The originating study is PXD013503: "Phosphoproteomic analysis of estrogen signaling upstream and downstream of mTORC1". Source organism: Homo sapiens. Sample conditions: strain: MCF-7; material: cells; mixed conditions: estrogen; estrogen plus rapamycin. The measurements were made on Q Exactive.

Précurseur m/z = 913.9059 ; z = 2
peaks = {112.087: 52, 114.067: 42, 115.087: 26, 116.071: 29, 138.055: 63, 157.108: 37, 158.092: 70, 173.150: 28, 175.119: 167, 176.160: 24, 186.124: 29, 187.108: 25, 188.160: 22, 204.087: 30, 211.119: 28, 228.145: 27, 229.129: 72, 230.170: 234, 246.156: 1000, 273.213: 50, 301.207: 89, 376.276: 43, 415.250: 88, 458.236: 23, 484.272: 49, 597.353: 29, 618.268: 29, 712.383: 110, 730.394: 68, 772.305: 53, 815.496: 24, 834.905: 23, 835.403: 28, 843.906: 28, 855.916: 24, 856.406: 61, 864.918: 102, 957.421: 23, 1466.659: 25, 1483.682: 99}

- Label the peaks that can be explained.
  175.119: y1 +R, 246.156: y2 +A, 458.236: y4 +PD, 618.268: y5 +C[Carbamidomethyl], 301.207: b1 +[TMT6plex]-A, 415.250: b2 +N, 157.108: y1-H2O, 158.092: y1-NH3, 228.145: y2-H2O, 229.129: y2-NH3, 484.272: b3-H3PO4, 597.353: b4-H3PO4, 712.383: b5-H3PO4, 1483.682: b11-H3PO4, 273.213: a1, 864.918: precursor-H3PO4 2+, 112.087: imm R-NH3, 230.170: tag ion

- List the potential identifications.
  1. [TMT6plex]-ANS[Phospho]LDNERC[Carbamidomethyl]PDAR (99%)

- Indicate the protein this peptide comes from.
  Phosphofurin acidic cluster sorting protein 2 (PACS2, Q86VP3), residues 451 to 463.

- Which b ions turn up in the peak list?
  b1 and b2.

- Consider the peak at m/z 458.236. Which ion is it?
  That peak, m/z 458.236, is y4: the last 4 residues (PDAR), charge 1+.

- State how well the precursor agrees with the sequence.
  The error is -0.5 ppm, given a calculated m/z of 913.9063.